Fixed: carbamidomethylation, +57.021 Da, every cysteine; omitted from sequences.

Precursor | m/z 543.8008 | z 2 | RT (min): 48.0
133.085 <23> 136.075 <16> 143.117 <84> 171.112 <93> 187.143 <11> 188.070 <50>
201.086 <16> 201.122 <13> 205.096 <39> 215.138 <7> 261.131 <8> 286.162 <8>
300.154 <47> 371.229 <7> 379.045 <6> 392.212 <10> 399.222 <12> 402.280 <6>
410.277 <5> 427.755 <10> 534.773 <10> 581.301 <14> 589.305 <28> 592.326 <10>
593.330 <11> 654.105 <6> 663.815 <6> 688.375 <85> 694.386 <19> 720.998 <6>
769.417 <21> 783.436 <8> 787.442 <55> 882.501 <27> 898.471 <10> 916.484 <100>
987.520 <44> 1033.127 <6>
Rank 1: VAEVVRDLW - 0.99
Mods: none; Elemental formula: C50H79N13O14; Calculated mass: 1085.5869 Da; Mass error: +0.1 ppm; Share of listed intensity explained: 71%; Cleavages seen: 7 of 8; From protein: RNA polymerase-binding transcription factor CarD (carD, A0R561); Position in protein: 104-112; Taxon: Mycolicibacterium smegmatis; Observed mass: 1085.587 Da
Peak annotations: y1 205.096 | y4 589.305 | y5 688.375 | y6 787.442 | y7 916.484 | y8 987.520 | b2 171.112 | b3 300.154 | b4 399.222 | b7 769.417 | b8 882.501 | y7-H2O 898.471 | a2 143.117 | a4 371.229 | internal AE 201.086

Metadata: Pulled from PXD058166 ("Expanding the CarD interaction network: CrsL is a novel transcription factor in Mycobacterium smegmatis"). Biological source: Mycolicibacterium smegmatis. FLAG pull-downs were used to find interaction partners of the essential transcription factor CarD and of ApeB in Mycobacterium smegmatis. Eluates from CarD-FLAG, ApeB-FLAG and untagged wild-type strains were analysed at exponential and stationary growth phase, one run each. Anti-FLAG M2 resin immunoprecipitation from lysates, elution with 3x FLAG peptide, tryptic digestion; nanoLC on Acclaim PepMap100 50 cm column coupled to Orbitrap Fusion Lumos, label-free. Sample conditions: material: cells; genotype: CarD-FLAG; treatment: anhydrotetracycline induction; dose: 1 ng/mL anhydrotetracycline; time: exponential phase (6 h); medium: Middlebrook 7H9 with 0.2% glycerol and 0.05% Tween 80; extract: anti-FLAG immunoprecipitation eluate. The peptides result from digestion with trypsin. MS instrument: Orbitrap Fusion Lumos | fragmentation: HCD.